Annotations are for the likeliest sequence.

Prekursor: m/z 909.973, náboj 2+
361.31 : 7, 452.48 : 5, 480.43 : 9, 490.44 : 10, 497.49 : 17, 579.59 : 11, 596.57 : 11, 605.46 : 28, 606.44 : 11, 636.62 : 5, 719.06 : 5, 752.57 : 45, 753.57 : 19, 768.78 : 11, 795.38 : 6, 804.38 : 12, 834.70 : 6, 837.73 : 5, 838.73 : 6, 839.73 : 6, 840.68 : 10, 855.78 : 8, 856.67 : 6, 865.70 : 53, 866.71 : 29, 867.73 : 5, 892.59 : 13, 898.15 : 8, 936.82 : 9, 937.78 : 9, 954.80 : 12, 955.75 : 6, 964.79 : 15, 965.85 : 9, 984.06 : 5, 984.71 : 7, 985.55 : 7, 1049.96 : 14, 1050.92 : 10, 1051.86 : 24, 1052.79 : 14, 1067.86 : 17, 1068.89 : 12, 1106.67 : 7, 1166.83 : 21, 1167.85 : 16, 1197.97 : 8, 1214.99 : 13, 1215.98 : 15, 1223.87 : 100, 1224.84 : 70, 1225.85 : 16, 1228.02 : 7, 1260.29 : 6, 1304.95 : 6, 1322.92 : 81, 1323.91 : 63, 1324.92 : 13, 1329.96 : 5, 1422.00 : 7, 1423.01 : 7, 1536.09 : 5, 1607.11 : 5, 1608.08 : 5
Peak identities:
mz,ion
361.31,y2
490.44,y3
605.46,y4
752.57,y5
865.70,y6
964.79,y7
1051.86,y8
1166.83,y9
1223.87,y10
1322.92,y11
1422.00,y12
1536.09,y13
1607.11,y14
804.38,y14^2
497.49,b5
596.57,b6
855.78,b9
954.80,b10
1067.86,b11
1214.99,b12
1329.96,b13
1304.95,y11-H2O
480.43,b5-NH3
579.59,b6-NH3
636.62,b7-NH3
837.73,b9-H2O
838.73,b9-NH3
936.82,b10-H2O
937.78,b10-NH3
1197.97,b12-NH3
768.78,y13^2 or b8
606.44,y4 isotope
753.57,y5 isotope
866.71,y6 isotope
955.75,b10 isotope
965.85,y7 isotope
1052.79,y8 isotope
1068.89,b11 isotope
1167.85,y9 isotope
1224.84,y10 isotope
1323.91,y11 isotope
1423.01,y12 isotope
1608.08,y14 isotope
Call: IVANVVGDSVLFDEWR
Conf.: confident
Calculated monoisotopic mass: 1817.9312 Da
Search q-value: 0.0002
Residues whose order the peaks leave open: I1-V2, W15-R16

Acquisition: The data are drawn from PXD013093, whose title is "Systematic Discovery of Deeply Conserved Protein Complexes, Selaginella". Derived from Selaginella moellendorffii. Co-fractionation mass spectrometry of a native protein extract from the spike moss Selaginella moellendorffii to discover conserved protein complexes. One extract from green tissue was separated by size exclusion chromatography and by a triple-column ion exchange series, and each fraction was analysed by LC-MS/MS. Experimental condition: run type: fraction series; material: green tissue; extract: native protein extract, size exclusion chromatography; fraction: SEC fraction 23. Digestion was done with trypsin. Acquisition instrument: Orbitrap Fusion Lumos. Fragment masses are of low resolution, good to about 0.5 m/z.